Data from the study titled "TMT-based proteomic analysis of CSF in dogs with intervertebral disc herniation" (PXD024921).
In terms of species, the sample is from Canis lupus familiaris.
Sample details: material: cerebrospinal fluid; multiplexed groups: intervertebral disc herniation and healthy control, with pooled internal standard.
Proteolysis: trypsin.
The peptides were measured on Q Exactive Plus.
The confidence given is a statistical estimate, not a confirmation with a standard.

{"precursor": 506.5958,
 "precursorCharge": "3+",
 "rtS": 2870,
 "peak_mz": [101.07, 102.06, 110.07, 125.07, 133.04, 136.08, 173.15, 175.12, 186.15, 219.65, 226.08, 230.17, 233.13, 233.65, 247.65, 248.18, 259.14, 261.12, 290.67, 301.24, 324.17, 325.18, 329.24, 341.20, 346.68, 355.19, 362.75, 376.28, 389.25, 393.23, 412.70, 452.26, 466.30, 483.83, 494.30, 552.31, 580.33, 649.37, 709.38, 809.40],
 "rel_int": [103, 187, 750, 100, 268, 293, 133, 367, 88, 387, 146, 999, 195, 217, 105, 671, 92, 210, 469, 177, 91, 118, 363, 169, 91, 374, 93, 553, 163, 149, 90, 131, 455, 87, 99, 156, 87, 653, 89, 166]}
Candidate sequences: {"(tmt)-VHNEC(cam)PYITR": "99%"}
Modified residues: a TMT 6/10/11-plex tag on the N-terminus and carbamidomethylation on C5
Chemical formula: C63[13C]4H105N18[15N]O19S
Calculated mass: 1516.7659 Da
Precursor error: -0.2 ppm
Share of listed intensity explained: 68%
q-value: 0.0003
Observed mass: 1516.766 Da
Order not shown by the fragments: I8-T9
Peak annotations: y1 at 175.12, y3 at 389.25, y4 at 552.31, y5 at 649.37, y5(2+) at 325.18, y6 at 809.40, b1 at 329.24, b2 at 466.30, b2(2+) at 233.65, b3 at 580.33, b3(2+) at 290.67, b4 at 709.38, b4(2+) at 355.19, y2-17 at 259.14, b4-17(2+) at 346.68, a1 at 301.24, int. PY-28 at 233.13, int. PY at 261.12, imm E at 102.06, imm H at 110.07, imm C(cam) at 133.04, imm Y at 136.08, whole tag at 230.17